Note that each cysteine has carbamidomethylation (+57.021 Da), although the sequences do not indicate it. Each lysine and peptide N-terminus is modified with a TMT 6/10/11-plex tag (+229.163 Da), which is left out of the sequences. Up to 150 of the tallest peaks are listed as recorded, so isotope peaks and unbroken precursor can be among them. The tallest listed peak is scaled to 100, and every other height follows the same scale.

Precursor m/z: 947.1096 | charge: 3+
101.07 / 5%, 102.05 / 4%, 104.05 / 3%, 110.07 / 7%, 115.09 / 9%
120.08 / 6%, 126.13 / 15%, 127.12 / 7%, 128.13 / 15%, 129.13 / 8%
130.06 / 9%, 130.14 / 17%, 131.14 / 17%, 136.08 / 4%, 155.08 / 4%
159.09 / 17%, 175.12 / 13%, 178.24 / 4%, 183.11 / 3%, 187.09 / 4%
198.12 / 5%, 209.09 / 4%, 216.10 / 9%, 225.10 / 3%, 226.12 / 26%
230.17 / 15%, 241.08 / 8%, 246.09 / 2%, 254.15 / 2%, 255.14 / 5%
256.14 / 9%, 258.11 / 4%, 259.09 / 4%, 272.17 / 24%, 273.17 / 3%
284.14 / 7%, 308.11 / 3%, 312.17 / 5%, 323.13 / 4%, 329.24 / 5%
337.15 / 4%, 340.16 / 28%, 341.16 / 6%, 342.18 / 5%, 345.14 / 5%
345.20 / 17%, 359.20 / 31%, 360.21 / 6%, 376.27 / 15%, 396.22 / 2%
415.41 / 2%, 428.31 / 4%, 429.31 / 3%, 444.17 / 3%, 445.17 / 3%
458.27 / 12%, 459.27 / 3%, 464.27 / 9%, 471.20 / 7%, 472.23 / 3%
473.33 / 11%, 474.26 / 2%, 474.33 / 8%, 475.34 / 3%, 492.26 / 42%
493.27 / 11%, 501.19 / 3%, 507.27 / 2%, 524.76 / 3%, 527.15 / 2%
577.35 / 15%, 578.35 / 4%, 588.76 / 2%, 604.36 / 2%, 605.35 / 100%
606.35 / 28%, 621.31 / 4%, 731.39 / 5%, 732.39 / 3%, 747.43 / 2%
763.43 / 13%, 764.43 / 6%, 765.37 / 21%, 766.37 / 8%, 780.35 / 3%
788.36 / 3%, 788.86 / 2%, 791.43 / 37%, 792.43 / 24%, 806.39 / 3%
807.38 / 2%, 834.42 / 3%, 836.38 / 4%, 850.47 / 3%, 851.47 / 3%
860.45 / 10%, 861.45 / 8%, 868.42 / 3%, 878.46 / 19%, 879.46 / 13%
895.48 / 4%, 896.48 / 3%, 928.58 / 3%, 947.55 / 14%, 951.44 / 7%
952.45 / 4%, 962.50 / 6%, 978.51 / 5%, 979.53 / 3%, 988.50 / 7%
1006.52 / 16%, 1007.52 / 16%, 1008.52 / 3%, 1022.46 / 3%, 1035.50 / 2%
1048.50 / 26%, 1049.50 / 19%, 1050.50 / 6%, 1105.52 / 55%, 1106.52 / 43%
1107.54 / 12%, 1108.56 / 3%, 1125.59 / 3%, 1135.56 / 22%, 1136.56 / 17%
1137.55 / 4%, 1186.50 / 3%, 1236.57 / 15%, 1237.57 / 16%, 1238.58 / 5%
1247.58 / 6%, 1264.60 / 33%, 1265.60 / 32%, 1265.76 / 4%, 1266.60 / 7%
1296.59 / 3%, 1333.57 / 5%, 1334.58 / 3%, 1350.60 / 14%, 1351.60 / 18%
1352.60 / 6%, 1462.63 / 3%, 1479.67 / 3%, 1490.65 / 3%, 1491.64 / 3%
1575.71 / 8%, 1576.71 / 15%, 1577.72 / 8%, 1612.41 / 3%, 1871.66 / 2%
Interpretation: DFIWSQEEPQNMGPWCFVSPR, probability 98%
Formula: C126[13C]4H184N31[15N]O36S2 | Calculated mass: 2838.3097 Da | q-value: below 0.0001 | Protein match: 2-oxoadipate dehydrogenase complex component E1 (DHTKD1, A0ABI7Y358) | Position in protein: 859-879
Marked peaks: immonium Q (101.07); immonium E (102.05); immonium M (104.05); immonium F (120.08); tag reporter (126.13); tag reporter (127.12); tag reporter (128.13); tag reporter (129.13); tag reporter (130.14); tag reporter (131.14); internal GP (155.08); immonium W (159.09); y1 (175.12); internal PQ-CO (198.12); internal SQ (216.10); internal PQ (226.12); tag ion (230.17); internal EE-H2O (241.08); internal NM (246.09); y2-NH3 (255.14); internal PW-CO (256.14); internal QE (258.11); internal EE (259.09); y2 (272.17); y2 isotope (273.17); internal PW (284.14); internal CF (308.11); internal PQN (340.16); internal GPW (341.16); y3-NH3 (342.18); internal SQE (345.14); b1 (345.20); y3 (359.20); y3 isotope (360.21); internal PWC (444.17); y4 (458.27); y4 isotope (459.27); a2 (464.27); internal PQNM (471.20); b2 (492.26); b2 isotope (493.27); internal GPWC (501.19); y8++ (524.76); a3 (577.35); a3 isotope (578.35); b3 (605.35); b3 isotope (606.35); a4 (763.43); a4 isotope (764.43); y6 (765.37); y6 isotope (766.37); y13++ (788.36); y13++ isotope (788.86); b4 (791.43); b4 isotope (792.43); a5 (850.47); a5 isotope (851.47); b5-H2O (860.45); b5-H2O isotope (861.45); b5 (878.46); b5 isotope (879.46); y7 (951.44); y7 isotope (952.45); b6-H2O (988.50); b6 (1006.52); b6 isotope (1007.52); b6 2nd isotope (1008.52); y8 (1048.50); y8 isotope (1049.50); y8 2nd isotope (1050.50); y9 (1105.52); y9 isotope (1106.52); b7 (1135.56); b7 isotope (1136.56); b8-NH3 (1247.58); b8 (1264.60); b8 isotope (1265.60); b8 2nd isotope (1266.60); y11-NH3 (1333.57); y11-NH3 isotope (1334.58); y11 (1350.60); y11 isotope (1351.60); y11 2nd isotope (1352.60); y13 (1575.71)

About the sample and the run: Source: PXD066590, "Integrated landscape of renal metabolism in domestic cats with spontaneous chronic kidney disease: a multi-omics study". The sample under study is from Felis catus. Experimental condition: material: kidney cortex. The protease here was trypsin. Instrument: Orbitrap Fusion Lumos.